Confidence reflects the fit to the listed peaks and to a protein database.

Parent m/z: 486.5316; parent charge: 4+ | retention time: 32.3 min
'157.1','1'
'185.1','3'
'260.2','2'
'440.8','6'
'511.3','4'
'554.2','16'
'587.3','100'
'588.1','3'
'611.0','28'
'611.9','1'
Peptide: LAVEAGRLSYEAGRIPLK
Est. probability: 90%
Also possible: none close
Mods: none; Theoretical neutral mass: 1942.1000 Da; Error: -1.4 ppm; Explained intensity: 94%; Backbone bonds with an ion: 5 of 17; Species: Bacillus subtilis; Residues the ladder does not order: A5-P16, L17-K18
Assignments: 157.1 a2+ | 185.1 b2+ | 260.2 y2+ | 511.3 y14+++ | 554.2 y15+++ | 587.3 y16+++ | 611.0 y17+++

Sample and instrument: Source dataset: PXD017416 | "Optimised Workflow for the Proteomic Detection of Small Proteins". The material is from Bacillus subtilis subsp. subtilis str. 168. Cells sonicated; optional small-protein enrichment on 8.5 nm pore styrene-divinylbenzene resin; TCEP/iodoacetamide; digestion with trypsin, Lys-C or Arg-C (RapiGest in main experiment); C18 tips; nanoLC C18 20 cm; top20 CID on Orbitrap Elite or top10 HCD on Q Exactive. Sample conditions: strain: 168 trp+; material: cells (intracellular proteins); extract: Lys-C digest; method: LTQ Orbitrap Elite, CID. The peptides result from digestion with trypsin. Precursor fragmentation: CID. MS2 resolution: low (0.5 m/z tolerance).